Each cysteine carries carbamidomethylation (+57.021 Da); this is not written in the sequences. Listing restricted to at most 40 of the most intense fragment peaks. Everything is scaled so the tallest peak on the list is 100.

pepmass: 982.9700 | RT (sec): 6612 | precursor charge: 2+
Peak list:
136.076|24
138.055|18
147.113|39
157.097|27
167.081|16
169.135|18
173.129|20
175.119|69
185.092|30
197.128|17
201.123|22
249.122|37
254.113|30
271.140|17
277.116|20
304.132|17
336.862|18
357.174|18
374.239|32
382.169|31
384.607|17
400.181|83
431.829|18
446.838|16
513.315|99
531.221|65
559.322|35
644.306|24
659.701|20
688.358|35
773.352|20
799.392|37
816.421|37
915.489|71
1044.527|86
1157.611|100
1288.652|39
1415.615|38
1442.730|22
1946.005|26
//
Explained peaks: y1+ +K 147.113, y3+ +NL 374.239, y5+ +GQ 559.322, y6+ +E 688.358, y7+ +Q 816.421, y8+ +V 915.489, y9+ +E 1044.527, y10+ +I 1157.611, y11+ +M 1288.652, b2+ +FE 277.116, y7-NH3+ 799.392, a2+ 249.122, int(PS-CO) 157.097, int(PS-H2O) 167.081, int(PS) 185.092, int(EVQ) 357.174, int(PSSQ) 400.181, int(PSSQM) 531.221, int(PSSQMI) 644.306
Proposed peptide: FEPSSQMIEVQEGQNLK selected as M+1
How sure: likely
Runners-up: FEPSSQ(deam)MIEVQEGQNLK (unlikely)
Precursor neutral mass: 1963.925 Da (M+1 peak)

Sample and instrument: Sample source (organism): Homo sapiens. Recorded for this sample: material: colon mucosa biopsy (sigmoid); clinical group: healthy control; method: nanoLC C18, Q Exactive Plus, positive DDA, label-free. Digest: trypsin. Ions fragmented via HCD.